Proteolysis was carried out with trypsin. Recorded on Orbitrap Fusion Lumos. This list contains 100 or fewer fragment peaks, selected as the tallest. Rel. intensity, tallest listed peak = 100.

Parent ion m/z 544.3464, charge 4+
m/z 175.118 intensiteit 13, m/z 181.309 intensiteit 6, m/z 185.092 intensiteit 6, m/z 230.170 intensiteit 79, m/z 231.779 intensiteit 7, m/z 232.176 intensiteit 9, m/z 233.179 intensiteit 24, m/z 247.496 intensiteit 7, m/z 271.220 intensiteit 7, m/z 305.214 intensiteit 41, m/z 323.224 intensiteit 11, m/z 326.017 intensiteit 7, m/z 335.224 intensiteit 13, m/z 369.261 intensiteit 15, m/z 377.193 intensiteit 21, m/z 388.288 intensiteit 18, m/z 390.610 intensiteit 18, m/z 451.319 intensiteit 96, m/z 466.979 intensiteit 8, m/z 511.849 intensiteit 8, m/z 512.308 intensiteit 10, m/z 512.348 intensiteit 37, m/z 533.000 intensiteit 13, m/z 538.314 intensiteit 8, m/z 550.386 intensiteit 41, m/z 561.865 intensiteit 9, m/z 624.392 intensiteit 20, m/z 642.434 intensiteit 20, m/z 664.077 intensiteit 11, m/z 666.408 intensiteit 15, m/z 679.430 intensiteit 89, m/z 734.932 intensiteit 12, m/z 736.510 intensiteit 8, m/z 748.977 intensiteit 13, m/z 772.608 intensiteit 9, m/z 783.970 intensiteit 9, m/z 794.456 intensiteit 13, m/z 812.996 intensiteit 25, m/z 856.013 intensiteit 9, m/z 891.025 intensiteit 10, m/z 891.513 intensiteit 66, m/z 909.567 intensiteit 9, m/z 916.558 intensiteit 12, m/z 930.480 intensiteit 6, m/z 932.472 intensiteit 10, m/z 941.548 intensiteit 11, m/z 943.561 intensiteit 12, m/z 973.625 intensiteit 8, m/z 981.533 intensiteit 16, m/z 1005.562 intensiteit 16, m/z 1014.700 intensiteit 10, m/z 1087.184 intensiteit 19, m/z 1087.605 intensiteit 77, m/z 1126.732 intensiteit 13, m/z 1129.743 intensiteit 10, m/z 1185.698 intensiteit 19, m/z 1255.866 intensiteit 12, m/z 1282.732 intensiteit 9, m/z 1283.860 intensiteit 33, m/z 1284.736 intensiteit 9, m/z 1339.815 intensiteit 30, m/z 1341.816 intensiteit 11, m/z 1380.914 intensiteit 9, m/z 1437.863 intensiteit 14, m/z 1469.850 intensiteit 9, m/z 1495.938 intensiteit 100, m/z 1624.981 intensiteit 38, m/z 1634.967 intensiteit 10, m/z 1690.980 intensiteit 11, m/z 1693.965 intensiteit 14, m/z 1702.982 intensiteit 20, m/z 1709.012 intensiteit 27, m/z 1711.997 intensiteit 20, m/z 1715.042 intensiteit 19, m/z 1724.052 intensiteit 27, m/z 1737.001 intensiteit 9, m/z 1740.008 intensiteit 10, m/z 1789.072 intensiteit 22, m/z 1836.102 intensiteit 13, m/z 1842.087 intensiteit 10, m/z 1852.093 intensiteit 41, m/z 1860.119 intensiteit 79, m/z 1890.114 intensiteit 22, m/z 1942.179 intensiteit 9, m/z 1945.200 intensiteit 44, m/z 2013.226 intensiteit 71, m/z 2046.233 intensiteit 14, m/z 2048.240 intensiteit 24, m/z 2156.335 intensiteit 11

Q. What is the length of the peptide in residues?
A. Residues: 8.

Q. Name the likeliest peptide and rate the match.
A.
1. [TMTpro]-K[TMTpro]K[TMTpro]NPDEVK[TMTpro]	99%

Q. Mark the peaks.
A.
mz,ion
305.214,whole tag
369.261,b1++
390.610,b2+++
451.319,y1
550.386,y2
642.434,b3++
679.430,y3
794.456,y4
812.996,b6++
891.513,y5
1255.866,a3
1283.860,b3
1380.914,b4
1437.863,y7
1495.938,b5
1624.981,b6
1724.052,b7

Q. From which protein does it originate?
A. Parvalbumin alpha (Pvalb, P32848), residues 38 to 45.

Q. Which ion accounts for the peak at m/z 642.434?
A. Ion: b3++. m/z: 642.434. Corresponds to the first 3 residues (KKN), charge 2+.

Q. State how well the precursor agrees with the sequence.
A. Calculated m/z: 544.3467; error: -0.5 ppm.

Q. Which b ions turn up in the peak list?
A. b1, b2, b3, b4, b5, b6 and b7.